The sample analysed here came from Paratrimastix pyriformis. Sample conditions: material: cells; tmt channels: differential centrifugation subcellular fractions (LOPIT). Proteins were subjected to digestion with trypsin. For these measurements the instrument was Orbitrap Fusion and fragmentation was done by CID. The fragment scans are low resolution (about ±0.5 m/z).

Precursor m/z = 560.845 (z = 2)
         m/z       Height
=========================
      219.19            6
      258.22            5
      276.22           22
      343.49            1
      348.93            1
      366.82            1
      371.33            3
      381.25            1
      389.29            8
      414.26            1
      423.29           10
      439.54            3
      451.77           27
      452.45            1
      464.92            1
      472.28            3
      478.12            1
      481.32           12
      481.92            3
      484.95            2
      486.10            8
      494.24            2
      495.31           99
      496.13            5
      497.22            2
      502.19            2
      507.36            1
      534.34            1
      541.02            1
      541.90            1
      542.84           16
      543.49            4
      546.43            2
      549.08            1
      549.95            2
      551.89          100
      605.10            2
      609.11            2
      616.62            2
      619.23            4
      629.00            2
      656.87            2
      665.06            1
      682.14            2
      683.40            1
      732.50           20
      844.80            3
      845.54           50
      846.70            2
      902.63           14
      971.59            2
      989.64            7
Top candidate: (+229.16)-IFELIGSL [almost certain, 99%]
Modified residues: a TMT 6/10/11-plex tag on the N-terminus
Molecular formula: C51[13C]4H90N9[15N]O14
Calculated mass: 1119.6743 Da
Bond coverage: 4 of 7
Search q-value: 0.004
From protein: 26S proteasome non-ATPase regulatory subunit 3 (PAPYR_5327, A0ABQ8UKQ9)
Organism: Paratrimastix pyriformis
Measured neutral mass: 1119.675 Da
Ions assigned:
551.89: precursor-H2O 2+
845.54: b_5
276.22: y_3
732.50: b_4
902.63: b_6
389.29: y_4
989.64: b_7
219.19: y_2
258.22: y_3-H2O
371.33: y_4-H2O
472.28: b_2-H2O
971.59: b_7-H2O
846.70: b_5 13C